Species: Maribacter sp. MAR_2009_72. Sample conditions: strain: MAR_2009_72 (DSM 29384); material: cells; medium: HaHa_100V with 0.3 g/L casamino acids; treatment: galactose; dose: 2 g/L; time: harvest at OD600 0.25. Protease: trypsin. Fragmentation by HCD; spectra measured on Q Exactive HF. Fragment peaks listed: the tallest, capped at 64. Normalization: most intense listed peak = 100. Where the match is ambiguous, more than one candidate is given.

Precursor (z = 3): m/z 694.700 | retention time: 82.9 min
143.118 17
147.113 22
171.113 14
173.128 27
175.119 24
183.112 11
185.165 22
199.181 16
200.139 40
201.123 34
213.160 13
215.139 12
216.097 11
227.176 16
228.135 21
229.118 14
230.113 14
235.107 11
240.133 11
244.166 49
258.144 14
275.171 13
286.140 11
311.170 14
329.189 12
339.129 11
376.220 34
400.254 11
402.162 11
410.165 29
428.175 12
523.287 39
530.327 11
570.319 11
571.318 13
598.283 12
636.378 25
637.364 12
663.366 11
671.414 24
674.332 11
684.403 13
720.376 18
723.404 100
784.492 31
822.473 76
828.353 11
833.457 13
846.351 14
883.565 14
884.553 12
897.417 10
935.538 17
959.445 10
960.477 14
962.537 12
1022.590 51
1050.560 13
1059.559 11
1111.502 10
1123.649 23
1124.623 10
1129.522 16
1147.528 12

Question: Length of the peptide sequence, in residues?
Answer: 20 residues long.

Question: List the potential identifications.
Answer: DGPSAGITM(ox)LTSLVSLFTQK
Probability: 99%

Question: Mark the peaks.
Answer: 147.113 = y1+ +K, 275.171 = y2+ +Q, 376.220 = y3+ +T, 523.287 = y4+ +F, 636.378 = y5+ +L, 723.404 = y6+ +S, 822.473 = y7+ +V, 1022.590 = y9+ +SL, 428.175 = b5+, 598.283 = b7+ +GI, 959.445 = b10+ +TM(ox)L, 1147.528 = b12+ +TS, 258.144 = y2-NH3+, 339.129 = b4-H2O+, 410.165 = b5-H2O+, 828.353 = b9-H2O+, 1129.522 = b12-H2O+, 143.118 = int. GI-CO, 171.113 = int. GI, 173.128 = int. SL-CO, 183.112 = int. SL-H2O, 185.165 = int. LV-CO, 201.123 = int. SL, 213.160 = int. LV, 215.139 = int. IT, 216.097 = int. SAG, 230.113 = int. TQ